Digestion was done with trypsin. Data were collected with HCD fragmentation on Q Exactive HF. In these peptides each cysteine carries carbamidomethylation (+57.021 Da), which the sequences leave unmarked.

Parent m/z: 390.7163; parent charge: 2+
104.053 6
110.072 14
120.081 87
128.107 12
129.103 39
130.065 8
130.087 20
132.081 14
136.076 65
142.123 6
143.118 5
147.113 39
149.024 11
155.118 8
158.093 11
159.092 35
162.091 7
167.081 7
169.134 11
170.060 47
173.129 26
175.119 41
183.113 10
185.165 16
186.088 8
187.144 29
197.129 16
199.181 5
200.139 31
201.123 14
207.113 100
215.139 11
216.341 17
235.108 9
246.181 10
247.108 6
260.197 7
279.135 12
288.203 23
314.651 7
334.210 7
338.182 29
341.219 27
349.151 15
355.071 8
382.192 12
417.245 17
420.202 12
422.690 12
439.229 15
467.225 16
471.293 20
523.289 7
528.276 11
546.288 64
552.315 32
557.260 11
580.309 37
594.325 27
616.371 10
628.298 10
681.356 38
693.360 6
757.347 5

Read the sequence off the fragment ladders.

A precursor at m/z 390.7163 with charge 2+ means a neutral mass of 779.418 Da.

y series, reading in from the C-terminus, initial value water plus a proton (19.018):
y1 147.113: +128.095 = K
y2 246.181: +99.068 = V
y4 523.289: +277.108 = a gap that fits N + Y (order open)
y5 580.309: +57.020 = G
y6 681.356: +101.047 = T
Going from the last y ion to the whole peptide (MH+): 99.07 = V

From these steps alone: VTG{277.108}VK.

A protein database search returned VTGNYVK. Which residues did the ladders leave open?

The gap of 277.108 is NY, calculated 277.106.
The peptide's calculated mass is 779.418 Da.

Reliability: 99%
Ions assigned: 129.103 y1-H2O, 130.087 y1-NH3, 136.076 imm(Y), 147.113 y1, 173.129 a2, 183.113 b2-H2O, 201.123 b2, 246.181 y2, 523.289 y4, 580.309 y5, 681.356 y6